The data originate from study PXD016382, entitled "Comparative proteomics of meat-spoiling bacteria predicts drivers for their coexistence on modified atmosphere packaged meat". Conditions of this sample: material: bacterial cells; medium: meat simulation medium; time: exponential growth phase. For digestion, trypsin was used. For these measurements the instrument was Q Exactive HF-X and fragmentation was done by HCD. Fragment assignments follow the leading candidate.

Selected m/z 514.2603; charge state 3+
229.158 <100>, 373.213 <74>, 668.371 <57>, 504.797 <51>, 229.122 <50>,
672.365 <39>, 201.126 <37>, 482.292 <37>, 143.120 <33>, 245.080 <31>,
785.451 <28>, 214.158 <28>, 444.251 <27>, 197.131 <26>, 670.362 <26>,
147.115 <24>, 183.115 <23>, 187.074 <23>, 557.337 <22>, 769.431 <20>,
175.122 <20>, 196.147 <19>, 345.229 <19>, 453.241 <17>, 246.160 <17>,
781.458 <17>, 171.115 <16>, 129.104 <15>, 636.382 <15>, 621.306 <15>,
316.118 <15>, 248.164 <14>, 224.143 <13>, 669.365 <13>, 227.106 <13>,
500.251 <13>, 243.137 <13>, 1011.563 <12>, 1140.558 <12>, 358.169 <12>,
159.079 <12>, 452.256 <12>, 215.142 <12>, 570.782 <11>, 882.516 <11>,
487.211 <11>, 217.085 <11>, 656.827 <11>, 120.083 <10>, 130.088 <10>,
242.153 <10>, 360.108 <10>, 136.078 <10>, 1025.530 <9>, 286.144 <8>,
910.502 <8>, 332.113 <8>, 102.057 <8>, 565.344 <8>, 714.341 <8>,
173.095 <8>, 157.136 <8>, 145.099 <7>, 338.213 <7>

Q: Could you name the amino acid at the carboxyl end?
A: Arginine, i.e. R.

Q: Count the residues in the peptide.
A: The peptide is 13 residues long.

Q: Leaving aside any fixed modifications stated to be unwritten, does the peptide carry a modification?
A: The answer is no.

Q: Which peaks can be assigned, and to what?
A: 175.122 (y1 +R), 246.160 (y2 +A), 345.229 (y3 +V), 482.292 (y4 +H), 668.371 (y5 +W), 781.458 (y6 +I), 910.502 (y7 +E), 1025.530 (y8 +D), 1140.558 (y9 +D), 570.782 (y9++), 621.306 (y10++ +T), 656.827 (y11++ +A), 714.341 (y12++ +D), 229.122 (b2 +LD), 201.126 (a2), 332.113 (internal TDD), 358.169 (internal DEI), 360.108 (internal DDE), 102.057 (Imm-E)

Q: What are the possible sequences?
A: LDATDDEIWHVAR (near certain)
Probably mixed in: VADEIEIVGIHDTK, charge 3, m/z 513.61; its peaks: 147.115 (y1), 171.115 (b2), 248.164 (y2), 286.144 (b3), 500.251 (y4), 670.362 (y6), 769.431 (y7), 882.516 (y8), 1011.563 (y9)